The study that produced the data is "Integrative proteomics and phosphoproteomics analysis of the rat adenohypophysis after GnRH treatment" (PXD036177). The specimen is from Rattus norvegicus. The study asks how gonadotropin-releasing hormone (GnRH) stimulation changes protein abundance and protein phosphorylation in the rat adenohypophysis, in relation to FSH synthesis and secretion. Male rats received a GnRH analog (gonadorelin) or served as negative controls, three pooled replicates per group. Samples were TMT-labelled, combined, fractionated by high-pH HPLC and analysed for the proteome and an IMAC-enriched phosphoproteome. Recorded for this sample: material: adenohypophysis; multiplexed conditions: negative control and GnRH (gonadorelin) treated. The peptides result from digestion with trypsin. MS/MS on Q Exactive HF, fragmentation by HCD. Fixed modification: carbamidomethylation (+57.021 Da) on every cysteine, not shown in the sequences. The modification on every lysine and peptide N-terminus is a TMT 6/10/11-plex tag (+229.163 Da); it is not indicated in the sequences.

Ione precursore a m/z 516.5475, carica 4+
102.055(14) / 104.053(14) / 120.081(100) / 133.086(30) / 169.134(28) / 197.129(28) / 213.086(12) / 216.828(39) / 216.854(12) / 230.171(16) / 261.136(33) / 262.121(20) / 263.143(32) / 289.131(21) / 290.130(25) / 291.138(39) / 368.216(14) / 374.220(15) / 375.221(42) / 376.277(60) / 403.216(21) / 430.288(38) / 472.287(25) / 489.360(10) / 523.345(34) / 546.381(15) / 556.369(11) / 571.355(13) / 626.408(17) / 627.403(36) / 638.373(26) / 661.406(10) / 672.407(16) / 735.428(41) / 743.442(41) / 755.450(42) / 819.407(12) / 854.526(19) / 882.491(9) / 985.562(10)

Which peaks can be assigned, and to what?
y1 +K 376.28, y2 +F 523.35, y3 +D 638.37, y4 +P 735.43, y4(2+) 368.22, y5 +F 882.49, b2 +VT 430.29, b4 +PV 626.41, b5 +E 755.45, b6 +V 854.53, b7 +M 985.56, int(PV-CO) 169.13, int(PV) 197.13, int(PD) 213.09, immonium E 102.06, immonium M 104.05, immonium F 120.08, intact tag 230.17

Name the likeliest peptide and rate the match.
VTPVEVMPVFPDFK
Conf.: 0.99
Likely interfering peptide: VINAFNDGLK, charge 3, m/z 516.98; its peaks: y2 489.36, y3 546.38, b3 556.37, b4 627.40, y4 661.41